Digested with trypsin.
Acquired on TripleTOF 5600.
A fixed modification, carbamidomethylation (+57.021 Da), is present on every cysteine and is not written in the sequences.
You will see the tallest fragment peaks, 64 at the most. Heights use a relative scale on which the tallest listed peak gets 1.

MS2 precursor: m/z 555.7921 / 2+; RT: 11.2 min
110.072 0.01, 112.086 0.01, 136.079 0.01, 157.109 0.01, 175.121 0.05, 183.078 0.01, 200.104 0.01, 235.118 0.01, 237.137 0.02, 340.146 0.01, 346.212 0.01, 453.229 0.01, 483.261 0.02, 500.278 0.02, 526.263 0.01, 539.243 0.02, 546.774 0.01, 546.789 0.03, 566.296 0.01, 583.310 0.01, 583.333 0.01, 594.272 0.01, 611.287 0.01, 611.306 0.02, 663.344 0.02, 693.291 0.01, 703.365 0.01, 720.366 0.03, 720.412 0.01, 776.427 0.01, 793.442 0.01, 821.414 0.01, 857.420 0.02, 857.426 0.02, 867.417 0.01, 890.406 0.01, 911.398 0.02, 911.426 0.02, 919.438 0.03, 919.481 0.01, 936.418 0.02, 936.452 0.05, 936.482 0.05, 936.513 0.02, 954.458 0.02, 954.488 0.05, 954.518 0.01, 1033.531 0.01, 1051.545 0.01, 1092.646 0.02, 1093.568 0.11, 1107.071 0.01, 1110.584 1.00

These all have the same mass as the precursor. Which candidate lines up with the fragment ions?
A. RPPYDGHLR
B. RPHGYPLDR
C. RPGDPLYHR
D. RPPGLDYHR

B
b and y ions matched to peaks: 4 for A, 8 for B, 4 for C and 5 for D.

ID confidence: 99%
Peak identities: prec 1110.584, y1 175.121, b8 936.482, y8 954.488, prec-H2O^2 546.789, y6 720.366, b8-NH3 919.438, b5 611.306, y7 857.426, y4-NH3 483.261, b2-NH3 237.137, y4 500.278, y5 663.344, Y immonium 136.079, b5-NH3 594.272, y1-H2O 157.109, a5 583.310, H immonium 110.072, R-NH3 immonium 112.086